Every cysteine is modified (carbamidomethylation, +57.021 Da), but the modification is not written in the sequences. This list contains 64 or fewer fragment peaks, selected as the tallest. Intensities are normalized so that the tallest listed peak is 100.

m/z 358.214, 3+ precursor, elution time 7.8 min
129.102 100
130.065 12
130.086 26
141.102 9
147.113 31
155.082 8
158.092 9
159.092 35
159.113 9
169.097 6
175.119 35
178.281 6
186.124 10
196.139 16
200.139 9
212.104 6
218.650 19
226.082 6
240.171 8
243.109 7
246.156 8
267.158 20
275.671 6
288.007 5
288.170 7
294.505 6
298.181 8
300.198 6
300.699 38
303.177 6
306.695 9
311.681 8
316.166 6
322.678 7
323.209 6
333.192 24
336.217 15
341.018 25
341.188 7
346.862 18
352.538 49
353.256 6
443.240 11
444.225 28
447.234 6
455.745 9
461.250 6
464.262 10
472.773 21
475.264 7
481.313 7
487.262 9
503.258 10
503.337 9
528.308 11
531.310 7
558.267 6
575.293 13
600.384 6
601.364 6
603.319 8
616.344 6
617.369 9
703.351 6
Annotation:
| m/z | ion |
|---|---|
| 147.113 | y1 |
| 333.192 | y2 |
| 461.250 | y3 |
| 575.293 | y4 |
| 703.351 | y5 |
| 472.773 | y7++ |
| 129.102 | b2++ |
| 306.695 | b5++ |
| 130.086 | y1-NH3 |
| 316.166 | y2-NH3 |
| 443.240 | y3-H2O |
| 444.225 | y3-NH3 |
| 558.267 | y4-NH3 |
| 240.171 | b2-NH3 |
| 353.256 | b3-NH3 |
| 481.313 | b4-NH3 |
| 298.181 | b5-NH3++ |
| 352.538 | precursor-NH3+++ |
| 243.109 | int. QN |
| 159.092 | Imm-W |
Peptide call: KKIQNQWK
Estimated confidence: near certain, 99%
Could also be: none
Theoretical neutral mass: 1071.6189 Da | Matched intensity: 47% | Backbone bonds with an ion: 7 of 7 | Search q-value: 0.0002 | Source protein: Hydroxymethylglutaryl-CoA synthase, mitochondrial (Hmgcs2, P54869) | Species: Mus musculus | Observed mass: 1071.620 Da | Order not shown by the fragments: none

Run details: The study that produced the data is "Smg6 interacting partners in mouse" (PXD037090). The sample was sourced from Mus musculus. Recorded for this sample: material: chromatoid body from testis; genotype: Smg6 germ-cell conditional knockout (Ngn3-Cre); extract: DDX4 immunoprecipitation (chromatoid body isolation). Peptides were produced with trypsin as the protease. The spectra come from LTQ Orbitrap Elite, and fragmentation was by HCD.